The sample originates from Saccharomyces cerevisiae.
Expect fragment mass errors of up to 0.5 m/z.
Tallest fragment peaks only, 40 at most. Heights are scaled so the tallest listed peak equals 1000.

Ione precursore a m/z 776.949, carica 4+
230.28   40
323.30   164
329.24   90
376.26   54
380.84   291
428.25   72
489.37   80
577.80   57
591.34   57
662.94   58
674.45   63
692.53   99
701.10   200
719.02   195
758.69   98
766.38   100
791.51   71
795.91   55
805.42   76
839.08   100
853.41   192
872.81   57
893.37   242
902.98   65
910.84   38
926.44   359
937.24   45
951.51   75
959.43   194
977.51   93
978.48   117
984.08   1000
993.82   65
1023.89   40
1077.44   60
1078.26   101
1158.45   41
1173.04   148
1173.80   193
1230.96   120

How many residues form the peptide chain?
21 amino acid residues.

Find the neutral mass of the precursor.
Computed: 3103.767 Da. Method: (m/z − 1.00728) × 4.

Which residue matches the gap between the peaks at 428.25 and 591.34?
The gap is 163.09, which matches tyrosine (Y), residue mass 163.06.

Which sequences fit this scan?
[+229.1629]-VVYTVC[+57.0215]PALK[+229.1629]DVIQANDDRLK[+229.1629]
Chance of being right: 0.99

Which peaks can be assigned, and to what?
- 323.30: y_3^2
- 329.24: b_1
- 376.26: y_1
- 380.84: y_4^2
- 428.25: b_2
- 489.37: y_2
- 591.34: b_3
- 662.94: y_13^3
- 674.45: b_4-H2O
- 692.53: b_4 or y_10-NH3^2
- 701.10: y_10^2
- 719.02: y_15^3
- 758.69: y_11^2
- 791.51: b_5
- 805.42: y_17^3
- 839.08: y_18^3
- 853.41: b_11^2
- 893.37: y_19^3 or b_12-H2O^2
- 902.98: b_12^2
- 926.44: y_20^3
- 937.24: y_12^2
- 951.51: b_6
- 959.43: b_13^2
- 993.82: y_13^2
- 1173.04: b_17^2
- 1230.96: b_18^2

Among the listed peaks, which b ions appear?
b1, b2, b3, b5, b6, b11, b12, b13, b17 and b18.

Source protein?
Multisite-specific tRNA:(cytosine-C(5))-methyltransferase (NCL1, P38205), residues 499 to 519.

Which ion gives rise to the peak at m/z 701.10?
It is y_10^2 at m/z 701.10: the last 10 residues (VIQANDDRLK), charge 2+.

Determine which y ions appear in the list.
y1, y2, y3, y4, y10, y11, y12, y13, y15, y17, y18 and y20.